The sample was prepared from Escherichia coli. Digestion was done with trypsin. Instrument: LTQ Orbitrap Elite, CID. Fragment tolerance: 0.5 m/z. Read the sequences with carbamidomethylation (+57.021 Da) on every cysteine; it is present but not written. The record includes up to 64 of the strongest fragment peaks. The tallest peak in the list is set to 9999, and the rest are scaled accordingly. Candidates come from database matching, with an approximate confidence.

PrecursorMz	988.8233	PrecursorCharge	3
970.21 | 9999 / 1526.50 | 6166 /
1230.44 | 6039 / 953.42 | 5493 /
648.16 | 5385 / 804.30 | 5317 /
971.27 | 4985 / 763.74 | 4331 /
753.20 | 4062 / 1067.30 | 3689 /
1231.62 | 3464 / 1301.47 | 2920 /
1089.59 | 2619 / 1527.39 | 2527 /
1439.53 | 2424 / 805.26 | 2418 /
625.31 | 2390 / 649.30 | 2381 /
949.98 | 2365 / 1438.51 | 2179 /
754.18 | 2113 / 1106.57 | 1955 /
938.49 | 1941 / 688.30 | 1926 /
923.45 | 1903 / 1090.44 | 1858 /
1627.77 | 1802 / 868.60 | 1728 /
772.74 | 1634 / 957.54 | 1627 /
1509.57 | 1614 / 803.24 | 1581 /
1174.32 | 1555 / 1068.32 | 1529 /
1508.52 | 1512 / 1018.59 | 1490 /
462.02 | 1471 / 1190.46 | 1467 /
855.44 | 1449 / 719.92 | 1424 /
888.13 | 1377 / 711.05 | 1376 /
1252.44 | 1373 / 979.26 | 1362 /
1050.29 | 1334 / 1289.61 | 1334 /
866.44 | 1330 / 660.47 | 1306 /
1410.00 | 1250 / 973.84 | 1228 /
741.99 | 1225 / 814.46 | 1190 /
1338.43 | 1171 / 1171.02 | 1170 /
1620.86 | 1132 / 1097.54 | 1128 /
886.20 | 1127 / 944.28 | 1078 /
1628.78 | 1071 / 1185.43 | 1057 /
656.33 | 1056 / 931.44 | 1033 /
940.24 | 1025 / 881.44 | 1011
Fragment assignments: 462.02 (y4), 625.31 (y5), 660.47 (b13-18(2+)), 719.92 (b14(2+)), 753.20 (y6), 754.18 (y6 13C), 763.74 (y13(2+)), 804.30 (b8), 805.26 (b8 13C), 814.46 (y14(2+)), 866.44 (y7), 888.13 (y15(2+)), 938.49 (y16(2+)), 953.42 (y8), 970.21 (y26(3+)), 973.84 (y17(2+)), 1018.59 (b10), 1050.29 (b20(2+) or y9-17), 1067.30 (y9), 1068.32 (y9 13C), 1089.59 (b11), 1090.44 (b11 13C), 1097.54 (b21-18(2+)), 1106.57 (b21(2+)), 1190.46 (b12), 1230.44 (y10), 1231.62 (y10 13C), 1252.44 (b23(2+)), 1301.47 (y11), 1438.51 (b14), 1439.53 (b14 13C), 1526.50 (y13), 1527.39 (y13 13C), 1627.77 (y14), 1628.78 (y14 13C)
Leading candidate: GAPRPLPDTLATM[Oxidation]TPQAYNSIQYDAEK (confidence 99%)
Modified residues: oxidation on M13 | Chemical formula: C129H202N34O44S | Error: +4.9 ppm | Matched intensity: 66%